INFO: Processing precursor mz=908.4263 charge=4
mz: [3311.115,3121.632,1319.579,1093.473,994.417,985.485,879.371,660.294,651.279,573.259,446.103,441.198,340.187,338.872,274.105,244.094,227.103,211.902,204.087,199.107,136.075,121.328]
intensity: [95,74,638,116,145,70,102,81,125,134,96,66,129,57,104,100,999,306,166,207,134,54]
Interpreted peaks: 651.279 is y5, 994.417 is y8, 1319.579 is y11, 660.294 is y11++, 985.485 is b9, 340.187 is int PEI, 441.198 is int PEVD
Proposed peptide: LSQDEIDALLNGTGSTLDEPEIPEVDDLSEMER (prob. 0.60)
Observed mass: 3629.676 Da

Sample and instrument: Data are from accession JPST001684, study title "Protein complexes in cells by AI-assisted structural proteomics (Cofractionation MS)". The sample analysed here came from Bacillus subtilis subsp. subtilis str. 168. Experimental condition: strain: 168. Proteins were digested with trypsin. Acquisition was done on Q Exactive.